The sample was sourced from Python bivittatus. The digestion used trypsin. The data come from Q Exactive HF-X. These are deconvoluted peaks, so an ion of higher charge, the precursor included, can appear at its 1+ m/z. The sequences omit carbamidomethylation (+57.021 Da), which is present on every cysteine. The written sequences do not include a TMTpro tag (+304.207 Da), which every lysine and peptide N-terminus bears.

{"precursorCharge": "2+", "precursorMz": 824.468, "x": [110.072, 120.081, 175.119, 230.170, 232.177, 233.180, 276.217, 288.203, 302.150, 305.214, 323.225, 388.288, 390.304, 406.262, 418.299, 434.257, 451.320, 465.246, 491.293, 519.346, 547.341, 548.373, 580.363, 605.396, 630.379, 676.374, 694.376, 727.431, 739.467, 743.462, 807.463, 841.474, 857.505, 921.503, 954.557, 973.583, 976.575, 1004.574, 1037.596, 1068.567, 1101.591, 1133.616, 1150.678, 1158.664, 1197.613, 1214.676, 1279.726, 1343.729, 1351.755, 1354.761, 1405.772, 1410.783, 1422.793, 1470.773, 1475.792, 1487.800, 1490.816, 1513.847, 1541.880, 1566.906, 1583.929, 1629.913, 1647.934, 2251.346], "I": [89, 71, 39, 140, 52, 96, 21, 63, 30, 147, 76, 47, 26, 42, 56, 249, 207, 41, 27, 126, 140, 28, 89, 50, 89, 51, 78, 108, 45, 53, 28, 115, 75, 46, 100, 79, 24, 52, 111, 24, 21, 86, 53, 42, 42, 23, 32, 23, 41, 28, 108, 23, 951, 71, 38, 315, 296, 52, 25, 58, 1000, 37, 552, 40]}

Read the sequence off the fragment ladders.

The neutral mass calculated from the precursor m/z 824.468 and charge 2+ is 1646.921 Da.

y series, C-terminal end first, starting from the mass of water plus a proton (19.018):
y1 451.320: +432.302 = K(+304.21)
y2 580.363: +129.043 = E
y3 727.431: +147.068 = F
y4 841.474: +114.043 = N
y5 954.557: +113.083 = L/I
y6 1101.591: +147.034 = M(+15.99)
y7 1214.676: +113.085 = L/I
MH+ exceeds the last y ion by 433.25, corresponding to E with the terminal +304.21

b-ion series, N-terminus onward, starting at 1.007 (a proton):
b1 434.257: +433.250 = E with the terminal +304.21
b2 547.341: +113.084 = L/I
b3 694.376: +147.035 = M(+15.99)
b4 807.463: +113.087 = L/I
b5 921.503: +114.040 = N
b6 1068.567: +147.064 = F
b7 1197.613: +129.046 = E
Final b -> MH+ less water: 432.31 = K(+304.21)

We match the spectrum to EIM[+15.9949]LNFEK, calculated mass 1646.920 Da. The masses do not tell L from I, so that choice is not read from the ladders.

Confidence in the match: 0.99
Assignments: immonium F = 120.08, tag ion = 305.21, a_1 = 406.26, b_1 = 434.26, y_1 = 451.32, a_2 = 519.35, b_2 = 547.34, y_2 = 580.36, b_3-CH4SO = 630.38, b_3 = 694.38, y_3 = 727.43, b_4-CH4SO = 743.46, b_4 = 807.46, y_4 = 841.47, b_5-CH4SO = 857.51, b_5 = 921.50, y_5 = 954.56, b_6-CH4SO = 1004.57, y_6-CH4SO = 1037.60, b_6 = 1068.57, y_6 = 1101.59, b_7-CH4SO = 1133.62, y_7-CH4SO = 1150.68, b_7 = 1197.61, y_7 = 1214.68, parent = 1647.93